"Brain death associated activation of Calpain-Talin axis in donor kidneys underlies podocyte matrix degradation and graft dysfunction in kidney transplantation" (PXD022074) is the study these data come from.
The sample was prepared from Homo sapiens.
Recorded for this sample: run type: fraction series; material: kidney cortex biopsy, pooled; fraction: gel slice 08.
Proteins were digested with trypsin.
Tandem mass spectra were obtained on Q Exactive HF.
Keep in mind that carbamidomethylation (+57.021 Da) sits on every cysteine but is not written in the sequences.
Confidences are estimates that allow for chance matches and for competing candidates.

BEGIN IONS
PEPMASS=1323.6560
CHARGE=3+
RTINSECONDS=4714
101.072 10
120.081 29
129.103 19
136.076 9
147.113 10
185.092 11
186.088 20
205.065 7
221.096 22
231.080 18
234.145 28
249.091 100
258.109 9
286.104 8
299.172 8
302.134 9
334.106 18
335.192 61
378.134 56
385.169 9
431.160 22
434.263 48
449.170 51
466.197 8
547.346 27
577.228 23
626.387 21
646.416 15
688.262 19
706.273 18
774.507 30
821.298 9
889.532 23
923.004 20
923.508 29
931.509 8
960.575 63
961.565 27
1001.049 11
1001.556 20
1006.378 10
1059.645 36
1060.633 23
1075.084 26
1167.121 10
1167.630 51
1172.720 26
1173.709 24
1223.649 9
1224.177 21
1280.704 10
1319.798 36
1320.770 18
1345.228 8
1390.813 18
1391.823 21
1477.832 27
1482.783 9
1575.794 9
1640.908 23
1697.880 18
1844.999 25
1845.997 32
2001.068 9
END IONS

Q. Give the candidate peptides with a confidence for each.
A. M[Oxidation]TEAQEDGQSTSELIGQFGVGFYSAFLVADKVIVTSK
Probability correct: 99%

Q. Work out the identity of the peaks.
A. 101.072 imm. Q, 120.081 imm. F, 129.103 y_1-H2O, 136.076 imm. Y, 147.113 y_1, 185.092 b_2-CH4SO, 186.088 int(GQ), 221.096 a_2, 231.080 b_2-H2O, 234.145 y_2, 249.091 b_2, 258.109 int(QE), 299.172 int(IGQ), 302.134 int(TEA), 335.192 y_3, 378.134 b_3, 385.169 b_4-CH4SO, 431.160 b_4-H2O, 434.263 y_4, 449.170 b_4, 547.346 y_5, 577.228 b_5, 646.416 y_6, 688.262 b_6-H2O, 706.273 b_6, 774.507 y_7, 821.298 b_7, 889.532 y_8, 923.004 y_17++, 923.508 y_17++ iso1, 960.575 y_9, 1001.049 y_19++, 1001.556 y_19++ iso1, 1006.378 b_9, 1059.645 y_10, 1167.121 y_22++, 1172.720 y_11, 1223.649 y_23++, 1319.798 y_12, 1390.813 y_13, 1391.823 y_13 iso1, 1640.908 y_15, 1844.999 y_17, 1845.997 y_17 iso1, 2001.068 y_19

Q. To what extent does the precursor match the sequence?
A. Calculation gives m/z 1323.6540, hence an error of +1.5 ppm.